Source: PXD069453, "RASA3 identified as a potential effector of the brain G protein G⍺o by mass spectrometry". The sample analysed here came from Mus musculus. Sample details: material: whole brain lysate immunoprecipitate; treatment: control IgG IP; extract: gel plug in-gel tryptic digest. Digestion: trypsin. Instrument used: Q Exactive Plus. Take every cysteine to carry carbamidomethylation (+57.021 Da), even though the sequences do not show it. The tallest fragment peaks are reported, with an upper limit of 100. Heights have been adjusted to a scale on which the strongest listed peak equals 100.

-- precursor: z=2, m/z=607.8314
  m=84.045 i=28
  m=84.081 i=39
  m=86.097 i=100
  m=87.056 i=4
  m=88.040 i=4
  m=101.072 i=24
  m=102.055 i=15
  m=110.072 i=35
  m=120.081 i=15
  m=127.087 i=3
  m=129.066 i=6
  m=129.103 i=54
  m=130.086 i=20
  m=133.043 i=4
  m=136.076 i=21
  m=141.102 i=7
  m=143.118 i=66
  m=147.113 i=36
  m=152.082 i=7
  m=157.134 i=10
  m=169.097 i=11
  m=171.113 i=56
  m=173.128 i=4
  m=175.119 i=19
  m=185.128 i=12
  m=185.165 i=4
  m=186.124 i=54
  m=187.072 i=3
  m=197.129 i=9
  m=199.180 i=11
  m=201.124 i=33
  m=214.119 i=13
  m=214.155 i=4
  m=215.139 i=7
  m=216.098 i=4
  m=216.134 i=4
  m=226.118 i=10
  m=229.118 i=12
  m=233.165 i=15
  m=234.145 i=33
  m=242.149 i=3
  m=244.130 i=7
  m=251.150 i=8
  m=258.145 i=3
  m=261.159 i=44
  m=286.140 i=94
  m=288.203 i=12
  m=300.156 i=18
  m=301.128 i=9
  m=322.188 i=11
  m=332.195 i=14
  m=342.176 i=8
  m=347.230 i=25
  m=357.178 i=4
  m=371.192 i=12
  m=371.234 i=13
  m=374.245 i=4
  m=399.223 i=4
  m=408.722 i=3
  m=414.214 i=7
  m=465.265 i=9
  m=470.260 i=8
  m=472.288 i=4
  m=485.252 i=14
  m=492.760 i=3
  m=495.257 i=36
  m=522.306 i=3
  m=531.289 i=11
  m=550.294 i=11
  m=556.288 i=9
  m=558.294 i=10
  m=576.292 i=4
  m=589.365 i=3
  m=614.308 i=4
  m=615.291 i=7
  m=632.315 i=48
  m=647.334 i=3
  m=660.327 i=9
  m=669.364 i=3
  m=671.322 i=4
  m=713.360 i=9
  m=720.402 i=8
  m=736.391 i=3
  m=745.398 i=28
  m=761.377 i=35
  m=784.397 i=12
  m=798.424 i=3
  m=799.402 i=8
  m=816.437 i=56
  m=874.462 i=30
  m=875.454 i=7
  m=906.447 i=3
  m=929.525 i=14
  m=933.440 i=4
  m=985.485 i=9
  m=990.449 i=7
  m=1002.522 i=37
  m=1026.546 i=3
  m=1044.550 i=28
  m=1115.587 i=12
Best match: VADIALHYANK
Confidence in the match: 0.99
Calculated mass: 1213.6455 Da
Explained intensity: 63%
Bond coverage: 10 of 10
Order taken from the database: none
What each peak is:
m/z 84.081: Imm-K-17
m/z 86.097: Imm-L/I
m/z 87.056: Imm-N
m/z 88.040: Imm-D
m/z 110.072: Imm-H
m/z 129.103: y1-18
m/z 130.086: y1-17
m/z 136.076: Imm-Y
m/z 143.118: a2
m/z 147.113: y1
m/z 157.134: IA-28 internal
m/z 171.113: b2
m/z 185.128: IA internal
m/z 187.072: AD internal
m/z 201.124: DI-28 internal
m/z 229.118: DI internal
m/z 244.130: y2-17
m/z 251.150: LH internal
m/z 258.145: a3
m/z 261.159: y2
m/z 286.140: b3
m/z 300.156: ADI internal
m/z 301.128: HY internal
m/z 322.188: ALH internal
m/z 332.195: y3
m/z 371.192: ADIA internal
m/z 399.223: b4
m/z 408.722: y7^2
m/z 414.214: LHY internal
m/z 465.265: y8^2
m/z 470.260: b5
m/z 485.252: ALHY internal
m/z 495.257: y4
m/z 558.294: y10^2
m/z 615.291: y5-17
m/z 632.315: y5
m/z 720.402: b7
m/z 745.398: y6
m/z 799.402: y7-17
m/z 816.437: y7
m/z 929.525: y8
m/z 1026.546: y9-18
m/z 1044.550: y9
m/z 1115.587: y10